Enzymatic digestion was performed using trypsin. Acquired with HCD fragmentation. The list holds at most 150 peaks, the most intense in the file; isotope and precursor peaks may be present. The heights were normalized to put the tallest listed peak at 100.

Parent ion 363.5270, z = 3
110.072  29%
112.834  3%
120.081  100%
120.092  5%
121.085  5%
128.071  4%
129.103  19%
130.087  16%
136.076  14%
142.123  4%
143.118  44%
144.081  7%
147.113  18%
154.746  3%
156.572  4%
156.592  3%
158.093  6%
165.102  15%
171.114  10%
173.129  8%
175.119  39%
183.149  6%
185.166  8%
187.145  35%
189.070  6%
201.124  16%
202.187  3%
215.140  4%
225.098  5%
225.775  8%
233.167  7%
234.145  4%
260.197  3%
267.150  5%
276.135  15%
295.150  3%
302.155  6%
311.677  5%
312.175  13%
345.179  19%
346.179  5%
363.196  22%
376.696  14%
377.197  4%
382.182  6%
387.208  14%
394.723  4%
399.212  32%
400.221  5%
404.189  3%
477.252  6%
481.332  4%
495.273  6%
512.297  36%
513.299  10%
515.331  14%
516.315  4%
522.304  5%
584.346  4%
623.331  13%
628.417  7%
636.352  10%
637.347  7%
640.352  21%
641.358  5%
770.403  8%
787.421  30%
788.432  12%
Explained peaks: 110.07 -> Imm-H | 120.08 -> Imm-F | 121.09 -> Imm-F isotope | 143.12 -> internal GI-CO | 156.59 -> y2^2+ | 158.09 -> y1-NH3 | 171.11 -> internal GI | 173.13 -> internal LS-CO | 175.12 -> y1 | 189.07 -> b2 | 201.12 -> internal LS | 225.10 -> internal SH | 276.14 -> internal FQ | 295.15 -> y2-NH3 | 302.16 -> b3 | 311.68 -> y5-H2O^2+ | 312.18 -> y2 | 382.18 -> y3-NH3 | 399.21 -> y3 | 495.27 -> y4-NH3 | 512.30 -> y4 | 513.30 -> y4 isotope | 623.33 -> y5-NH3 | 640.35 -> y5 | 641.36 -> y5 isotope | 770.40 -> y6-NH3 | 787.42 -> y6
ID: MGIFQLSHR (secure)
PTMs: none
Chemical formula: C48H77N15O12S
Calculated monoisotopic mass: 1087.5597 Da
Mass error: -0.5 ppm
Cleavages seen: 7 of 8
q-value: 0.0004
Measured neutral mass: 1087.559 Da
Residues the ladder does not order: M1-G2